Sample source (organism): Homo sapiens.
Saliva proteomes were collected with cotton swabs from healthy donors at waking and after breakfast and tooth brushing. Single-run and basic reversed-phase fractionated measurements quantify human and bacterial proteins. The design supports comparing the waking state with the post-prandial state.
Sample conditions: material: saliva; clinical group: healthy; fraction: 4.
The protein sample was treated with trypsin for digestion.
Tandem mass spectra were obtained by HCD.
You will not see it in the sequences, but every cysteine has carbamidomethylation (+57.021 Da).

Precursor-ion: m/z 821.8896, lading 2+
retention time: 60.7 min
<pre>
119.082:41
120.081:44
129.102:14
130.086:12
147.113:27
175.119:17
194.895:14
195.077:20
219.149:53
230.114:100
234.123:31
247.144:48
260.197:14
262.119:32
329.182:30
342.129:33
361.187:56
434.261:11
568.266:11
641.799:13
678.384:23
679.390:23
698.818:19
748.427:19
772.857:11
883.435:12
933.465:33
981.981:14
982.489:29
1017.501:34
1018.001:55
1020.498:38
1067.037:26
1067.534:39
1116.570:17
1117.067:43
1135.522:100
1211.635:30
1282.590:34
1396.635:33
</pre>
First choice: VFNFN[Deamidated]SSSTSHSSLK
Assignment confidence: 99%
Next best: none in contention
Modified residues: deamidation on N5
Calculated mass: 1641.7635 Da
Mass error: +0.7 ppm
Explained intensity: 50%
From protein: Beta/gamma crystallin domain-containing protein 1 (CRYBG1, Q9Y4K1)
Species: Homo sapiens
Precursor neutral mass: 1641.765 Da
Order not shown by the fragments: V1-F2, S7-H11
Explained peaks:
<pre>
119.082:41 ?
120.081:44 Imm-F
129.102:14 y1-H2O+
130.086:12 y1-NH3+
147.113:27 y1+
175.119:17 ?
194.895:14 ?
195.077:20 ?
219.149:53 a2+
230.114:100 ?
234.123:31 FN-CO internal
247.144:48 b2+
260.197:14 y2+
262.119:32 FN internal
329.182:30 ?
342.129:33 ?
361.187:56 b3+
434.261:11 y4+
568.266:11 y11++
641.799:13 y12++
678.384:23 ?
679.390:23 ?
698.818:19 y13++
748.427:19 ?
772.857:11 ?
883.435:12 ?
933.465:33 y9+
981.981:14 ?
982.489:29 ?
1017.501:34 ?
1018.001:55 ?
1020.498:38 y10+
1067.037:26 ?
1067.534:39 ?
1116.570:17 ?
1117.067:43 ?
1135.522:100 y11+
1211.635:30 ?
1282.590:34 y12+
1396.635:33 y13+
</pre>